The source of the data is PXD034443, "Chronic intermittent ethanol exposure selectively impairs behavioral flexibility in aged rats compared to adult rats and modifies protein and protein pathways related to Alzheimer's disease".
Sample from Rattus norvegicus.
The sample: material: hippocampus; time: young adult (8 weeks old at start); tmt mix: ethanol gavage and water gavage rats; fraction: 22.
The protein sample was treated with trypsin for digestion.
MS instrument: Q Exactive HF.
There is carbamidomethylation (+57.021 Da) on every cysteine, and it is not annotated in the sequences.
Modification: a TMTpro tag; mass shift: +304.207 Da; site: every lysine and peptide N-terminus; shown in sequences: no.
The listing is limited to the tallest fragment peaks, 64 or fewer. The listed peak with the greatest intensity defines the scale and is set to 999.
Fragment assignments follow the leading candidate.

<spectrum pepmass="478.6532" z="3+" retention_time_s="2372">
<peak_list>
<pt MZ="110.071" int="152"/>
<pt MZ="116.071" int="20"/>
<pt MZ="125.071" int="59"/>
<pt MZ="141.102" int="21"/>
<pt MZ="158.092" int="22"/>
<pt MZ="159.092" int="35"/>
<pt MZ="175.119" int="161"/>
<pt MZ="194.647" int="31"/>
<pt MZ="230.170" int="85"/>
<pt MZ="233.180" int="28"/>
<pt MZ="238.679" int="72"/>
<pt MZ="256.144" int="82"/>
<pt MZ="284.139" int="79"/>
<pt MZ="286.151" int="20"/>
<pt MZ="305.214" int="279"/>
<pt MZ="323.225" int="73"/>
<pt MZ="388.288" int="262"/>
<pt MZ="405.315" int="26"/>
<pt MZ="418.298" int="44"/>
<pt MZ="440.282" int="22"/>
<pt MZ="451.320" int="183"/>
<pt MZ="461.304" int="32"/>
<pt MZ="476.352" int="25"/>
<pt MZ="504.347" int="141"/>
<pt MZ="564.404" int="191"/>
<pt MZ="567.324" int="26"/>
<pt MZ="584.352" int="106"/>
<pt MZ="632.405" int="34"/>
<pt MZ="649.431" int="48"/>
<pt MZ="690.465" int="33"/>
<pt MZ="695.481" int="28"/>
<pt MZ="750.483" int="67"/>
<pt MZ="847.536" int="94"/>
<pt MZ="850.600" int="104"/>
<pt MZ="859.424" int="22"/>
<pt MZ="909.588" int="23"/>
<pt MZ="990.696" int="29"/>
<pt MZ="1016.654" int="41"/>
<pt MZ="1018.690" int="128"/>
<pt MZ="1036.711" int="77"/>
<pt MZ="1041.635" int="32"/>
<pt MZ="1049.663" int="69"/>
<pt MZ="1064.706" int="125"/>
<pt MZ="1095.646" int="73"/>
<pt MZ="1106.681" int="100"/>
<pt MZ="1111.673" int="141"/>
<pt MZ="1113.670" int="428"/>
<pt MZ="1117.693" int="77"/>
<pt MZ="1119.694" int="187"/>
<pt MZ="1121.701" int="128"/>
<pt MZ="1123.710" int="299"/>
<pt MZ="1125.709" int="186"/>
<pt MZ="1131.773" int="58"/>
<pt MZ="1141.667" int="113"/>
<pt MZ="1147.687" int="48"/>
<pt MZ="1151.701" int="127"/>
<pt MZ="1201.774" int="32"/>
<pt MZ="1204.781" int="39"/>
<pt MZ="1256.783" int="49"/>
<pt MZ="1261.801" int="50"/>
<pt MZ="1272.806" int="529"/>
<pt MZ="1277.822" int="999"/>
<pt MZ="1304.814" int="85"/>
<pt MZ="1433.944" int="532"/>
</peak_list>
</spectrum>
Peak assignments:
1433.944	precursor
305.214	intact tag
175.119	y1
1018.690	b4
584.352	y5
850.600	b2
1131.773	b5
418.298	b1
1016.654	y6
990.696	a4
567.324	y5-NH3
158.092	y1-NH3
286.151	y2-NH3
Possible identities:
* LKPALQR (tentative)
* IKPALQR (tentative)
These differ only by I and L, which have the same mass.